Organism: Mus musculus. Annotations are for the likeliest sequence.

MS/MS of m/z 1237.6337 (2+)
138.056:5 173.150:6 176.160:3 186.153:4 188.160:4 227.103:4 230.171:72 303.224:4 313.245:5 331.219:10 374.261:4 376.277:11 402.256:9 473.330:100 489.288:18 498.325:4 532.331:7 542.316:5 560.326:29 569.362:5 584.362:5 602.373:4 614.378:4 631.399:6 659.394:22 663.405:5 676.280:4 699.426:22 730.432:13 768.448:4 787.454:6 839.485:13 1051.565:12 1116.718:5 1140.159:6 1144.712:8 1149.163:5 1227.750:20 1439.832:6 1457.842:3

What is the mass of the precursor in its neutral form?
Taking the proton mass 1.00728 off the m/z and then multiplying by 2 gives 2473.253 Da.

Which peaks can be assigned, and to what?
mz,ion
227.10,int PE
230.17,whole tag
303.22,a1
331.22,b1
374.26,a2
376.28,y1
402.26,b2
473.33,y2
489.29,b3
532.33,a4
542.32,b4-H2O
560.33,b4
584.36,y3-H2O
602.37,y3
614.38,b9-H3PO4^2
631.40,a5
659.39,b5
699.43,y4
730.43,b6
768.45,y5-H3PO4
787.45,b7
839.49,y6-H3PO4
1051.57,y8-H3PO4
1116.72,a8
1144.71,b8
1227.75,b9-H3PO4
1439.83,b11-H3PO4

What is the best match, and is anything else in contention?
  [+229.1629]-TASAVAGK[+229.1629]T[+79.9663]PDAS[+79.9663]PEPK[+229.1629] - almost certain, 99%

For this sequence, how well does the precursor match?
Calculated m/z: 1237.6310; error: +2.2 ppm.